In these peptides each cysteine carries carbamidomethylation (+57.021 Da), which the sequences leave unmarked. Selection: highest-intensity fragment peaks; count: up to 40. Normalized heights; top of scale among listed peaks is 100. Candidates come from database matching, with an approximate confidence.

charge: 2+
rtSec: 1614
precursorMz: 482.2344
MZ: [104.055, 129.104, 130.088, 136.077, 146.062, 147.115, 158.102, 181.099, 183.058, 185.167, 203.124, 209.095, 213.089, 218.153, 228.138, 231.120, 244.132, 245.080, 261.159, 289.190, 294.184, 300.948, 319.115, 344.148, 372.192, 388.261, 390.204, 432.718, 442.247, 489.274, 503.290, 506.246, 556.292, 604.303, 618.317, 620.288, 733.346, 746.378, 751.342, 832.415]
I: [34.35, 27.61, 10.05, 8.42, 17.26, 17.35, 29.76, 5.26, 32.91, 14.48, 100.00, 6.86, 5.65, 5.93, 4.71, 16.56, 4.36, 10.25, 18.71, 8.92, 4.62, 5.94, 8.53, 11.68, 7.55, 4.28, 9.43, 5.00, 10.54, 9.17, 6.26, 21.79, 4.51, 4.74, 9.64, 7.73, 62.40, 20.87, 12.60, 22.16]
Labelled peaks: 147.115 [y1 +K] | 261.159 [y2 +N] | 390.204 [y3 +E] | 489.274 [y4 +V] | 618.317 [y5 +E] | 733.346 [y6 +D] | 832.415 [y7 +V] | 231.120 [b2 +MV] | 129.104 [y1-H2O] | 130.088 [y1-NH3] | 244.132 [y2-NH3] | 372.192 [y3-H2O] | 203.124 [a2] | 245.080 [internal-DE] | 344.148 [internal-VDE] | 104.055 [M immonium]
Suggested sequence: MVDEVENK [confident, 99%]
Modified residues: none; Elemental formula: C39H66N10O16S; Calculated mass: 962.4379 Da; Backbone bonds with an ion: 7 of 7

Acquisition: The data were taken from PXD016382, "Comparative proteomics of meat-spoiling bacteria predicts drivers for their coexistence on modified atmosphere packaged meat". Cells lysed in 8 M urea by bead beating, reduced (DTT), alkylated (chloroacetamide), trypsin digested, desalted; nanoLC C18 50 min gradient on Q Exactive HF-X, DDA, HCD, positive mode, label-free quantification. Proteolytic enzyme: trypsin. How were the spectra acquired? On Q Exactive HF-X, using HCD.